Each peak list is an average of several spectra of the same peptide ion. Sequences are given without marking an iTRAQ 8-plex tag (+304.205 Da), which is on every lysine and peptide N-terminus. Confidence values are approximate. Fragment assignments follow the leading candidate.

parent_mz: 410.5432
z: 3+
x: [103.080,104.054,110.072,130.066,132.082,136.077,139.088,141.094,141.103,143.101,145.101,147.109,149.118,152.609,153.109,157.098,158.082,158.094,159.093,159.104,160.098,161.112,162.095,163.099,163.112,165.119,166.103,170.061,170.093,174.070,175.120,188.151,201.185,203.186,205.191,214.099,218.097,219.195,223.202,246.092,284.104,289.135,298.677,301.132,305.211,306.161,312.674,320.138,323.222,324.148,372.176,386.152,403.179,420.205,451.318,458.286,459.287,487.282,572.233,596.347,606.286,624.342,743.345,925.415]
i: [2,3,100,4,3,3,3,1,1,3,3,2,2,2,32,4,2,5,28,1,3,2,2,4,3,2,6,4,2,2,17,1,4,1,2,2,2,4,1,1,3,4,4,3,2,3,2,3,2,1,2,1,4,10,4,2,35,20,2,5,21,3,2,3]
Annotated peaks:
imm H: 110.072
a2: 459.287
imm W: 159.093
y4: 606.286
b2: 487.282
y1: 175.120
y3: 420.205
y1-NH3: 158.094
a3: 596.347
y3-NH3: 403.179
y2-NH3: 289.135
y2: 306.161
b3: 624.342
imm M: 104.054
int WN: 301.132
imm W 13C: 160.098
int NM-CO: 218.097
y5 2+: 372.176
intact tag: 305.211
b3 2+: 312.674
y5: 743.345
int HW: 324.148
int NM: 246.092
Match: Q(-17.03)AHWNMR
Match probability: 0.99
Close rivals: none
Mods: cyclisation to pyroglutamate on Q1
Molecular formula: C47[13C]7H80N17[15N]O13S
Explained intensity: 68%
Bond coverage: 5 of 6
Protein: DNA protection during starvation protein (dps, P0ABT2)
Position in protein: 49-55
Stretches of unproven order: Q1-A2

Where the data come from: The sample originates from Escherichia coli. Ions fragmented via HCD.